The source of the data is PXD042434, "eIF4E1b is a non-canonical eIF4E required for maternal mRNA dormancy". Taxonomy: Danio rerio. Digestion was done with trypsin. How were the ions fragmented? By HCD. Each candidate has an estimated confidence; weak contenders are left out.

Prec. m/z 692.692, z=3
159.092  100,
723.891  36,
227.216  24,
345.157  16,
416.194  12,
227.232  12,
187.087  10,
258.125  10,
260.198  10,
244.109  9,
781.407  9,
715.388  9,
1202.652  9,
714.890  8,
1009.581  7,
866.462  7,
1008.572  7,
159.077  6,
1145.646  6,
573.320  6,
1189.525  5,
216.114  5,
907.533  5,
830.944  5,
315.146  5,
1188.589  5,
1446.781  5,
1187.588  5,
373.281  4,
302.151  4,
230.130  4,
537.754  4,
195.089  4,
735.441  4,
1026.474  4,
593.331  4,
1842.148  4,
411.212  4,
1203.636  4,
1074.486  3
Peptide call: TGWAVDPFGHTATQAYLLK
Probability: 99%
Could also be: none
Modifications: none; Elemental formula: C97H142N24O27; Share of listed intensity explained: 78%; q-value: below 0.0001; Protein match: Alpha-mannosidase (man2a1, A0A0R4IVS5); Protein positions: 282-300; Taxon: Danio rerio; Measured neutral mass: 2075.054 Da; Order not fixed by the main ion series: T1-G2, P7-F8, A12-T13, Q14-Y16, L18-K19
Assignments:
- b2, 159.077
- immonium W, 159.092
- int GH, 195.089
- int GW-CO, 216.114
- int WA-CO, 230.130
- int GW, 244.109
- int WA, 258.125
- y2, 260.198
- int PFG, 302.151
- int GWA, 315.146
- b3, 345.157
- y3, 373.281
- b4, 416.194
- y10(2+), 573.320
- y13-H2O(2+), 714.890
- y13-NH3(2+), 715.388
- y13(2+), 723.891
- y6, 735.441
- y14(2+), 781.407
- y15(2+), 830.944
- y16(2+), 866.462
- y8, 907.533
- y9, 1008.572
- y9 13C, 1009.581
- y10, 1145.646
- y11, 1202.652
- y13, 1446.781